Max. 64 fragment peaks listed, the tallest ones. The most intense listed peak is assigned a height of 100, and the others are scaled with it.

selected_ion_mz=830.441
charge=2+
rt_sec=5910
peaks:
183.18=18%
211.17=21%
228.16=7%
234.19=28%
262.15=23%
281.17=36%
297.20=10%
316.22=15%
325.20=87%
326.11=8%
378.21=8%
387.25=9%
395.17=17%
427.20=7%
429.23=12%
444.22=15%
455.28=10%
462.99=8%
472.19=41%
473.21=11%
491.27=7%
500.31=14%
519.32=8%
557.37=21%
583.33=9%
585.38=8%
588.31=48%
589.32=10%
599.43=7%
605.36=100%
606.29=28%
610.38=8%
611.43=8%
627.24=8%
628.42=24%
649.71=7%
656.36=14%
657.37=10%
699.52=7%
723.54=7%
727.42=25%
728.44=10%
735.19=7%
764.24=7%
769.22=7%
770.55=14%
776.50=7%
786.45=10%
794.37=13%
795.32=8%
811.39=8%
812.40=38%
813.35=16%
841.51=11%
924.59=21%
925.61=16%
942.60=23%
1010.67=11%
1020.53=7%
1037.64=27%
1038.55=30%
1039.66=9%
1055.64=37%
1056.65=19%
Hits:
  APFALQVNTLPLNFD: very strong, 99%
Share of listed intensity explained: 46%
Bond coverage: 10 of 14
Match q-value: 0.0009
Order not fixed by the main ion series: A1-F3, P11-L12, F14-D15
Assigned peaks: y2 at 281.17; b3 at 316.22; y3-NH3 at 378.21; b4 at 387.25; y3 at 395.17; y4-NH3 at 491.27; b5 at 500.31; y5-NH3 at 588.31; y5-NH3 iso1 at 589.32; y5 at 605.36; y5 iso1 at 606.29; b6-H2O at 610.38; b6-NH3 at 611.43; b6 at 628.42; a7 at 699.52; b7 at 727.42; b7 iso1 at 728.44; b8 at 841.51; b9-H2O at 924.59; b9 at 942.60; b10-H2O at 1037.64; b10 at 1055.64; b10 iso1 at 1056.65

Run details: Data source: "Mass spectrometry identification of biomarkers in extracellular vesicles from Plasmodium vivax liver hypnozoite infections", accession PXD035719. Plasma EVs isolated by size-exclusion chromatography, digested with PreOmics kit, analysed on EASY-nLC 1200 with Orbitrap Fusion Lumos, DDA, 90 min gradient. Conditions of this sample: material: plasma extracellular vesicles. The protease used was trypsin. MS instrument: Orbitrap Fusion Lumos | fragmentation: HCD. Fragment m/z values are accurate only to about 0.5.